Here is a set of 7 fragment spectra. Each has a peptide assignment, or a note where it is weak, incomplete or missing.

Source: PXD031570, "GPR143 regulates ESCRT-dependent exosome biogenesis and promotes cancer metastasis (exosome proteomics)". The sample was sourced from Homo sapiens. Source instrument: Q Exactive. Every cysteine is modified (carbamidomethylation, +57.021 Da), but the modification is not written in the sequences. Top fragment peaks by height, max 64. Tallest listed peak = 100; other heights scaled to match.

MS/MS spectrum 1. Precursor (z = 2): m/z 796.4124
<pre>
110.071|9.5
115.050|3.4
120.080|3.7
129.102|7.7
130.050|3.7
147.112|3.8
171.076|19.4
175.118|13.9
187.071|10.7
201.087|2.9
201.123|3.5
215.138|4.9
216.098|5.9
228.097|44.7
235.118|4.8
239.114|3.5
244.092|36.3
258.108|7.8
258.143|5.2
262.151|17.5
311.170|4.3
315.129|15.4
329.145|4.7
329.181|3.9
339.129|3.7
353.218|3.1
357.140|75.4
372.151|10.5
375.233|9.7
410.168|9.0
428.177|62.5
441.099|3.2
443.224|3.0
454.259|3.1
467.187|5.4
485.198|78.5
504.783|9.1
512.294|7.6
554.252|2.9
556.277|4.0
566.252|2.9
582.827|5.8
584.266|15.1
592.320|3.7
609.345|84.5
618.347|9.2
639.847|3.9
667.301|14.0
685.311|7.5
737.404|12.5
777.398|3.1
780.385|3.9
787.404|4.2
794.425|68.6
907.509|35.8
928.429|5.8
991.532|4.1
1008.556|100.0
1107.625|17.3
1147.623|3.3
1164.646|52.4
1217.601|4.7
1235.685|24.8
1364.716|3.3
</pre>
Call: unknown

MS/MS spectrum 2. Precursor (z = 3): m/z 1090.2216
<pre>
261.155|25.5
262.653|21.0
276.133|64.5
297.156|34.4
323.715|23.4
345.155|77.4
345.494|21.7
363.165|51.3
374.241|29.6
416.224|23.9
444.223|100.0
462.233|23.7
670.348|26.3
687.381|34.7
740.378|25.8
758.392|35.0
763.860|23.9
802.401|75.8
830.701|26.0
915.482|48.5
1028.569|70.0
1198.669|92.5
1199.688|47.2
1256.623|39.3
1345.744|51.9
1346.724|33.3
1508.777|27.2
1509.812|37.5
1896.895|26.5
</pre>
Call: no confident match

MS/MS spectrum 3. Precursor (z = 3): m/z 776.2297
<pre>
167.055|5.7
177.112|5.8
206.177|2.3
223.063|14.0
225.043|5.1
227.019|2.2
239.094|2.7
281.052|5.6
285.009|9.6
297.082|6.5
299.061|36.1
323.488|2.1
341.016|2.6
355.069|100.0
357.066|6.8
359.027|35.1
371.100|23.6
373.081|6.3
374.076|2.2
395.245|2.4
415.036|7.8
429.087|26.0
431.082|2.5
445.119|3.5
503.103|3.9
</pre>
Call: not identified

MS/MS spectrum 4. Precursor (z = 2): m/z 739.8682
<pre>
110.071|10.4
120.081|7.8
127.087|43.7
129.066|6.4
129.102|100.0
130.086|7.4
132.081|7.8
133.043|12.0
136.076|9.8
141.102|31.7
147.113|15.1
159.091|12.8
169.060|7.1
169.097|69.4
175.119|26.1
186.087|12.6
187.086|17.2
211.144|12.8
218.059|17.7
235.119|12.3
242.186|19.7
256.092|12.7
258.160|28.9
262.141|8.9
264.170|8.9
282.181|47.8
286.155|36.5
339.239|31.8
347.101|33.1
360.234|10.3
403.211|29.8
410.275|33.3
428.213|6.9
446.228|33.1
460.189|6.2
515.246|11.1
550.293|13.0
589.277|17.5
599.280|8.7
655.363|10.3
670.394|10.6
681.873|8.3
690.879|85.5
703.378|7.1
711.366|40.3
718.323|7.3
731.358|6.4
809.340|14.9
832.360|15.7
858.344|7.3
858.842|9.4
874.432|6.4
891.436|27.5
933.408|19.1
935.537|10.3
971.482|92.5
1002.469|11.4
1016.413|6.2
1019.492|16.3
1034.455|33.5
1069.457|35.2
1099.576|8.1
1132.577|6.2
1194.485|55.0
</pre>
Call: APLKPYPVS[Phospho]PSDK
Match confidence: secure, 98%
Interpreted peaks:
<pre>
110.071|10.4 unknown
120.081|7.8 unknown
127.087|43.7 unknown
129.066|6.4 unknown
129.102|100.0 y1-H2O
130.086|7.4 y1-NH3
132.081|7.8 unknown
133.043|12.0 unknown
136.076|9.8 imm(Y)
141.102|31.7 a2
147.113|15.1 y1
159.091|12.8 unknown
169.060|7.1 unknown
169.097|69.4 b2
175.119|26.1 unknown
186.087|12.6 unknown
187.086|17.2 unknown
211.144|12.8 internal-PL
218.059|17.7 unknown
235.119|12.3 unknown
242.186|19.7 internal-LK
256.092|12.7 unknown
258.160|28.9 unknown
262.141|8.9 y2
264.170|8.9 b3-H2O
282.181|47.8 b3
286.155|36.5 unknown
339.239|31.8 internal-PLK
347.101|33.1 unknown
360.234|10.3 unknown
403.211|29.8 unknown
410.275|33.3 b4
428.213|6.9 y4-H2O
446.228|33.1 y4
460.189|6.2 unknown
515.246|11.1 y5-H3PO4
550.293|13.0 y10-H3PO4²⁺
589.277|17.5 unknown
599.280|8.7 y10²⁺
655.363|10.3 y12-H3PO4²⁺
670.394|10.6 b6
681.873|8.3 unknown
690.879|85.5 p-H3PO4²⁺
703.378|7.1 unknown
711.366|40.3 y7-H3PO4
718.323|7.3 unknown
731.358|6.4 p-NH3²⁺
809.340|14.9 y7
832.360|15.7 unknown
858.344|7.3 unknown
858.842|9.4 unknown
874.432|6.4 y8-H3PO4
891.436|27.5 unknown
933.408|19.1 unknown
935.537|10.3 b9-H3PO4
971.482|92.5 y9-H3PO4
1002.469|11.4 unknown
1016.413|6.2 unknown
1019.492|16.3 unknown
1034.455|33.5 unknown
1069.457|35.2 y9
1099.576|8.1 y10-H3PO4
1132.577|6.2 unknown
1194.485|55.0 unknown
</pre>

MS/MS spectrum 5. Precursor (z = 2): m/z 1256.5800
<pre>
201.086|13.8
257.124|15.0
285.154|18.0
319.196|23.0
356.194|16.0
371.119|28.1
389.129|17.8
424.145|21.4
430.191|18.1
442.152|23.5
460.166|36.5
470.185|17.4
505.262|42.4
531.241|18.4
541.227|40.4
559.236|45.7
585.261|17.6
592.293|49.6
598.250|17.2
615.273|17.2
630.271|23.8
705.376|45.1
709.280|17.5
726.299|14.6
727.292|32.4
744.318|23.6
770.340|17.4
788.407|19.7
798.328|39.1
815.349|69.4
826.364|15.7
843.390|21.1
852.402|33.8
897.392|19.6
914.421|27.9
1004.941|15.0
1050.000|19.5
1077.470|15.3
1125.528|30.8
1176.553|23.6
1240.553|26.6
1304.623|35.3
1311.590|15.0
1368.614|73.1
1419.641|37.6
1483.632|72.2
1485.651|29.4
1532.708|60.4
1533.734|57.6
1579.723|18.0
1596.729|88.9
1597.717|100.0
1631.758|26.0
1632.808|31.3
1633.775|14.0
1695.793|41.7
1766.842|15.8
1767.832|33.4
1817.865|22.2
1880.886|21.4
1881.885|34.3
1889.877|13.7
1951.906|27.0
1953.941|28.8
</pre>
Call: not identified

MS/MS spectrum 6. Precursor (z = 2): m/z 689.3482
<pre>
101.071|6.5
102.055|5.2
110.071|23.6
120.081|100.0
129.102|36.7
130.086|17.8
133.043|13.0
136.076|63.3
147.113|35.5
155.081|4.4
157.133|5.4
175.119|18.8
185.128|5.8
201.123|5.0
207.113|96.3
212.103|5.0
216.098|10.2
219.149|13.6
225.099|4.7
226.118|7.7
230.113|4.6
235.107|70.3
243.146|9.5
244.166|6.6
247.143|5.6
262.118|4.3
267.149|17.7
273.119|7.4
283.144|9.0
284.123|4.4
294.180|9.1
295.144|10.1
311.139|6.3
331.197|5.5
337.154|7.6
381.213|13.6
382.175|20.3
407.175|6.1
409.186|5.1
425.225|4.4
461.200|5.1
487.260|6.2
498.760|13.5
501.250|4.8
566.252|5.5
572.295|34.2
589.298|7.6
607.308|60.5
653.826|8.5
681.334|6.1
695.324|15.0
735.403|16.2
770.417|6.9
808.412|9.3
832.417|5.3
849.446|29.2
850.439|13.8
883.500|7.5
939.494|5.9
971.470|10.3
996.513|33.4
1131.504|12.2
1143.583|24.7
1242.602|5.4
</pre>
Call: no peptide assigned

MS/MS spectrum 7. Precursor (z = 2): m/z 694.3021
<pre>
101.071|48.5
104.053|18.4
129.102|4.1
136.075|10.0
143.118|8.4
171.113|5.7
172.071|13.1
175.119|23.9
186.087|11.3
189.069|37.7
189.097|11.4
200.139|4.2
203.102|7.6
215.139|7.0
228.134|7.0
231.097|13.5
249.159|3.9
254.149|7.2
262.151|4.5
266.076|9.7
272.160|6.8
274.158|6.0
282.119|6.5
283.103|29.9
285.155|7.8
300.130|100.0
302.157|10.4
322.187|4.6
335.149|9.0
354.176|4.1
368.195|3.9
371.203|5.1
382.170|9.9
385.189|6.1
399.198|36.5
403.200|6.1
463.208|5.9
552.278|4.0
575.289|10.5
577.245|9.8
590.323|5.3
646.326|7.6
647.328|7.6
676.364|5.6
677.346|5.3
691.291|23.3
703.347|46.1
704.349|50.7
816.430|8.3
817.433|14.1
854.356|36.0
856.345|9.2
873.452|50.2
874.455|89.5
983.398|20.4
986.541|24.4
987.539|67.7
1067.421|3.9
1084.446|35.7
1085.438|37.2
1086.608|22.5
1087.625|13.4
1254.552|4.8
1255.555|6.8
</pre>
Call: no confident match